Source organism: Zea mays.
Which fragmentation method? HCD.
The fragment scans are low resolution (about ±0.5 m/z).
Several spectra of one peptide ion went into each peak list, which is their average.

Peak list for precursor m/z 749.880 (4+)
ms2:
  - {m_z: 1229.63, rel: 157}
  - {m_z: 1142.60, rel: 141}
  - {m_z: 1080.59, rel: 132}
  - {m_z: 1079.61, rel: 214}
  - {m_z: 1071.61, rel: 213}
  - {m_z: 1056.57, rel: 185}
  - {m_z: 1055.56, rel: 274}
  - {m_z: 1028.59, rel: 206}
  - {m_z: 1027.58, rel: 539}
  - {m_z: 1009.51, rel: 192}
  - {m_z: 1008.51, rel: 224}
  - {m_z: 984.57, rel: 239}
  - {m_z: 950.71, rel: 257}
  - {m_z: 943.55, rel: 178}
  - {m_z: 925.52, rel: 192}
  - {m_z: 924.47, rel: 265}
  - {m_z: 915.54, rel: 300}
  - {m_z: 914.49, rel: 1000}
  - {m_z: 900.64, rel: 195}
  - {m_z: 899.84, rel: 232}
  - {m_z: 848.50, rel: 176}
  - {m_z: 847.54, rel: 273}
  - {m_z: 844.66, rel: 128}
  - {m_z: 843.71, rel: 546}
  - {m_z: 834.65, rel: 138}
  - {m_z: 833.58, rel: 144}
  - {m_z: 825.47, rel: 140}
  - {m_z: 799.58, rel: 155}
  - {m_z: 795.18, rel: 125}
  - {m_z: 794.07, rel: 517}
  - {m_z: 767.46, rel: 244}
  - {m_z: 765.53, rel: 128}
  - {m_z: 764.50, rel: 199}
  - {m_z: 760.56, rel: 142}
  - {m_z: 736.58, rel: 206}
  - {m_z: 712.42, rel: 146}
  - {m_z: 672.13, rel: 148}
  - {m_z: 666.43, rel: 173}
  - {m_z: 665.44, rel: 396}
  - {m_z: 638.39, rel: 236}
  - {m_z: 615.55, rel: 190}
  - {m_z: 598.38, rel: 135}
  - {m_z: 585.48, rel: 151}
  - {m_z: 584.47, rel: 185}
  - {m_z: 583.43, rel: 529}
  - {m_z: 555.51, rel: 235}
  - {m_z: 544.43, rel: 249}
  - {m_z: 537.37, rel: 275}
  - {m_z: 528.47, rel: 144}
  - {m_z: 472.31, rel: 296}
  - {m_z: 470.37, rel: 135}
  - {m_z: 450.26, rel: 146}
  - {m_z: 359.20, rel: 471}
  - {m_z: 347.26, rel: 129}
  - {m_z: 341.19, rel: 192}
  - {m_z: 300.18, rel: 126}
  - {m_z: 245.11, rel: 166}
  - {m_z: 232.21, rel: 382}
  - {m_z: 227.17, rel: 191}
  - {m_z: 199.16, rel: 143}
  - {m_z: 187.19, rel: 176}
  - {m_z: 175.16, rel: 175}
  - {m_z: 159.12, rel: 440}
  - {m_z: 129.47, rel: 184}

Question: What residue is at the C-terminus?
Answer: R = arginine.

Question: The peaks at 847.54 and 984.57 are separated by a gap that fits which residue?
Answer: The difference is 137.03, which corresponds to histidine (H), residue mass 137.06.

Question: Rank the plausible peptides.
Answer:
1. KIDLLPEC[Carbamidomethyl]QTLVDELSASHSTDLQQR [99%]

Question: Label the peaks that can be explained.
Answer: y1 175.16; y4 544.43; y6 760.56; y7 847.54; y8 984.57; y9 1071.61; y10 1142.60; y11 1229.63; y11++ 615.55; y12++ 672.13; y13++ 736.58; y14++ 794.07; y15++ 843.71; y17++ 950.71; b4 470.37; b5 583.43; b9-H2O 1079.61; b5 M+1 584.47; y7 M+1 848.50

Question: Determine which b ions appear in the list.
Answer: b4 and b5.

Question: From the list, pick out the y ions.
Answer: y1, y4, y6, y7, y8, y9, y10, y11, y12, y13, y14, y15 and y17.

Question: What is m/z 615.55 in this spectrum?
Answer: The peak at m/z 615.55 comes from y11++, that is, the last 11 residues (SASHSTDLQQR), charge 2+.